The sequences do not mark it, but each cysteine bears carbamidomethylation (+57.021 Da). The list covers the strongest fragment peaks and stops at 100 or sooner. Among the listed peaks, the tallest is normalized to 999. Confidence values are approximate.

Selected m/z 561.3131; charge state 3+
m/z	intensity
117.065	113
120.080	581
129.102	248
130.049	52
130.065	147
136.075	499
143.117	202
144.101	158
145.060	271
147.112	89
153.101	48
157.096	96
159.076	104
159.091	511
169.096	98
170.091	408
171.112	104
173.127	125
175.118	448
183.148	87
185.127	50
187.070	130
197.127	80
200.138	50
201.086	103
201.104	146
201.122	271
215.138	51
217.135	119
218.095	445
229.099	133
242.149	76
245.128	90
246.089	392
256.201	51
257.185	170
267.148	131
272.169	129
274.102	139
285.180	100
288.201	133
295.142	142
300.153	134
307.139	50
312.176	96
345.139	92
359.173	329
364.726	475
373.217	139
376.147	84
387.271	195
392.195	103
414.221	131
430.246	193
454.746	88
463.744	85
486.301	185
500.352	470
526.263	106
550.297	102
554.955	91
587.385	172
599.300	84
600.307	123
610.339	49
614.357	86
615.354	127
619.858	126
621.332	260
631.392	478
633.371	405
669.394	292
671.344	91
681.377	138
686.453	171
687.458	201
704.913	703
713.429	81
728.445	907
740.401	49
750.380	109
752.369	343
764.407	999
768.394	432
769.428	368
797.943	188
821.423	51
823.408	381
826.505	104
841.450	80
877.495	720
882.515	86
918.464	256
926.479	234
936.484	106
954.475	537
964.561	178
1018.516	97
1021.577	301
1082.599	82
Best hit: SGEAVRPAWPMIVLR - 0.99
Theoretical neutral mass: 1680.9134 Da | Precursor mass error: +2.4 ppm | Intensity explained: 37% | Backbone bonds with an ion: 13 of 14 | Cleavage: one end was not made by the enzyme | Order not fixed by the main ion series: P7-A8
Peak identities:
* 117.065 = a2
* 145.060 = b2
* 159.091 = W immonium
* 175.118 = y1
* 274.102 = b3
* 288.201 = y2
* 300.153 = internal EAV
* 345.139 = b4
* 364.726 = y6^2
* 387.271 = y3
* 500.352 = y4
* 526.263 = b10^2
* 600.307 = b6
* 619.858 = y10^2
* 631.392 = y5
* 669.394 = y11^2
* 704.913 = y12^2
* 728.445 = y6
* 740.401 = a8
* 750.380 = b8-H2O
* 768.394 = b8
* 769.428 = y13^2
* 797.943 = y14^2
* 926.479 = a9
* 954.475 = b9

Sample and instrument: Recorded for this sample: organism: Synechococcus; treatment: cyanophage infection. Enzyme used for proteolysis: trypsin. Which instrument and fragmentation? Q Exactive and HCD.